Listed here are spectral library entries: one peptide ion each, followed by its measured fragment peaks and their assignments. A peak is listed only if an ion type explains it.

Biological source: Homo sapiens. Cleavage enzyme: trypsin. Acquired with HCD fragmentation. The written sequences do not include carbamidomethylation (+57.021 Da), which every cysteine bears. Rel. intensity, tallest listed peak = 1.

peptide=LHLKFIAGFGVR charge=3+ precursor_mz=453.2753
[110.071, 0.149] [H immonium] / [120.081, 0.252] [F immonium] / [175.119, 0.112] [y(1)] / [223.156, 0.194] [a(2)] / [239.641, 0.058] [y(4)^2] / [242.187, 0.091] [internal LK] / [251.150, 0.550] [b(2)] / [311.198, 0.073] [b(5)-H2O^2] / [320.202, 0.065] [b(5)^2] / [331.209, 0.303] [y(3)] /
[364.234, 0.156] [b(3)] / [389.256, 0.072] [internal LKF] / [415.581, 0.226] [y(11)^3] / [478.276, 0.214] [y(4)] / [492.329, 0.066] [b(4)] / [497.796, 0.074] [y(9)^2] / [535.299, 0.985] [y(5)] / [606.336, 1.000] [y(6)] / [621.385, 0.083] [b(5)-H2O] / [622.869, 0.064] [y(11)^2] /
[639.398, 0.209] [b(5)] / [719.421, 0.174] [y(7)] / [866.488, 0.243] [y(8)]
Conf.: high

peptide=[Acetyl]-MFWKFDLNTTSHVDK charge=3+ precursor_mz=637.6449
[110.072, 0.143] [H immonium] / [120.081, 1.000] [F immonium] / [129.103, 0.325] [y(1)-H2O] / [130.087, 0.107] [y(1)-NH3] / [146.064, 0.281] [a(1)] / [147.113, 0.118] [y(1)] / [159.092, 0.465] [W immonium] / [174.059, 0.128] [b(1)] / [225.099, 0.080] [internal SH] / [262.141, 0.218] [y(2)] /
[306.161, 0.221] [internal FW-CO] / [315.182, 0.115] [internal WK] / [321.128, 0.126] [b(2)] / [324.168, 0.085] [internal SHV] / [326.147, 0.081] [internal TSH] / [334.156, 0.221] [internal FW] / [361.210, 0.163] [y(3)] / [391.200, 0.078] [internal KFD] / [462.252, 0.081] [internal FWK] / [498.269, 0.179] [y(4)] /
[504.284, 0.077] [internal KFDL] / [507.206, 0.080] [b(3)] / [577.279, 0.076] [internal WKFD] / [585.302, 0.335] [y(5)] / [686.349, 0.396] [y(6)] / [694.352, 0.159] [y(12)-NH3^2] / [702.861, 0.197] [y(12)^2] / [787.396, 0.392] [y(7)] / [795.900, 0.100] [y(13)^2] / [884.418, 0.102] [y(8)-NH3] /
[897.400, 0.270] [b(6)] / [901.441, 0.245] [y(8)] / [1129.557, 0.095] [y(10)] / [1276.622, 0.194] [y(11)]
Conf.: high